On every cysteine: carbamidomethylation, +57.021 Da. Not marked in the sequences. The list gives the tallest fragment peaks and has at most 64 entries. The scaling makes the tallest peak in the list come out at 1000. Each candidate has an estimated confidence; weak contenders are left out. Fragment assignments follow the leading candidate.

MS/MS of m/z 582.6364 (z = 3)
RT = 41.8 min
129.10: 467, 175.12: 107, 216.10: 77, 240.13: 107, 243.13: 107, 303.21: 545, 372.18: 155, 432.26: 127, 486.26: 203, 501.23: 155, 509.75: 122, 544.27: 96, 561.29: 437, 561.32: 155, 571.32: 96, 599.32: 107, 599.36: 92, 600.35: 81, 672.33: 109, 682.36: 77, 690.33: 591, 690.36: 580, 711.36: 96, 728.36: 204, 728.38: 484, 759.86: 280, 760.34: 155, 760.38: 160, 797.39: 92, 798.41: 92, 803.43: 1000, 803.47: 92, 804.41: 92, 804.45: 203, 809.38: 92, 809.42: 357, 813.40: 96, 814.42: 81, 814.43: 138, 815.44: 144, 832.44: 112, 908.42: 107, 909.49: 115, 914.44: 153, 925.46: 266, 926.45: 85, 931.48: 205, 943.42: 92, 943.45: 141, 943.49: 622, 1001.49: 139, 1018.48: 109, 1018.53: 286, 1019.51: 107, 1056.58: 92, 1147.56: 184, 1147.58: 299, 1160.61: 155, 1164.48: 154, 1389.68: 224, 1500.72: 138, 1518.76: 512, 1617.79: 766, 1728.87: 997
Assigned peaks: 175.12: y1, 303.21: y2, 432.26: y3, 561.29: y4, 690.33: y5, 803.43: y6, 931.48: y7, 1018.53: y8, 509.75: y8++, 1147.56: y9, 1389.68: y11, 759.86: y12++, 1617.79: y13, 486.26: b4, 728.38: b6, 943.49: b8, 544.27: y4-NH3, 672.33: y5-H2O, 914.44: y7-NH3, 1001.49: y8-NH3, 1500.72: y12-H2O, 711.36: b6-NH3, 797.39: b7-H2O, 925.46: b8-H2O, 926.45: b8-NH3, 216.10: internal-SQ, 243.13: internal-EL
Likeliest peptide: KVEELESQLEEEKR [0.99]
Mods: none | Theoretical neutral mass: 1744.8843 Da | Precursor error: +1.8 ppm | Intensity explained: 52% | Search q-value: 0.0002 | Protein: Merlin/moesin/ezrin/radixin (D915_005937, A0A4E0RBC1) | Protein positions: 288-301 | Protein's organism: Fasciola hepatica

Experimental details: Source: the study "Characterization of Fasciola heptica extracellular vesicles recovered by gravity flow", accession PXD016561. Taxonomy: Fasciola hepatica. The study characterises the protein cargo of extracellular vesicles released in vitro by adult Fasciola hepatica and isolated by a gravity flow dialysis method, comparing it with vesicles from differential centrifugation, and tests their immunomodulatory effects on murine dendritic cells. The deposited data are a shotgun proteomics identification of the gravity-flow vesicles. Sample conditions: material: extracellular vesicles from excretory-secretory products; time: adult stage, 5 h culture; extract: gravity flow dialysis isolation. Proteins were proteolysed with trypsin.